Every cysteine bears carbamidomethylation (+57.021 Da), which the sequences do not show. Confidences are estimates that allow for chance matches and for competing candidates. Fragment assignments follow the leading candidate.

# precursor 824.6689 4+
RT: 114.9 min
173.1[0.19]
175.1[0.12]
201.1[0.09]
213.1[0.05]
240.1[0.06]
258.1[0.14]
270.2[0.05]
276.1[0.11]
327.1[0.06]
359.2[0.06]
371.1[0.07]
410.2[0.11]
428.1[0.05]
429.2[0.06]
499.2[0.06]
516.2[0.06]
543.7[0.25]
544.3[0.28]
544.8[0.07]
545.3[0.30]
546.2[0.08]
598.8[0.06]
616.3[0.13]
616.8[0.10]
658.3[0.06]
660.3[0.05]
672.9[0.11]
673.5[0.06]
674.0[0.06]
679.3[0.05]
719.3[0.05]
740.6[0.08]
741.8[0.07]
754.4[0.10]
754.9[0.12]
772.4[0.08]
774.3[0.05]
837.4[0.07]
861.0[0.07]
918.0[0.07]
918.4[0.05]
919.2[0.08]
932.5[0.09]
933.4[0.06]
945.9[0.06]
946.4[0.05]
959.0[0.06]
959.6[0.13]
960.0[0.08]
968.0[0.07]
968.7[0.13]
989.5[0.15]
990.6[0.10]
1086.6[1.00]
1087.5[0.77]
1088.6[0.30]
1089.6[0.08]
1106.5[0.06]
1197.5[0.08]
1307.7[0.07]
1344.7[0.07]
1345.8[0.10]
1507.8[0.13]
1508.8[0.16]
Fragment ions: y10 (1086.6), y10 iso1 (1087.5), y5 (545.3), y10++ (543.7), a2 (173.1), y9 (989.5), b3 (258.1), b12++ (616.3), b14 (1507.8), y1 (175.1), b13++ (672.9), y7-H2O or b14++ (754.4), y9 iso1 (990.6), y8 (932.5), b2 (201.1), y5 iso1 (546.2), y7 (772.4), y16-H2O++ (837.4), b4 (371.1), b3-H2O (240.1), y6 (658.3), y3 (359.2), y8 iso1 (933.4), b19-H2O++ (959.0), b5 (499.2), y2-H2O (270.2)
Sequences that fit: {"SIGIQKPVGHVDIYPN(+0.98)GGTFQPGCNIGEAIR": "90%"}
Share of listed intensity explained: 57%
Cleavages seen: 15 of 30
Order not shown by the fragments: S1-I2, K6-D12, P15-Q21, G27-E28, A29-I30

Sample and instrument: The material is from Mus musculus. Digest: trypsin. Fragments were measured at unit resolution, so match them within 0.5 m/z.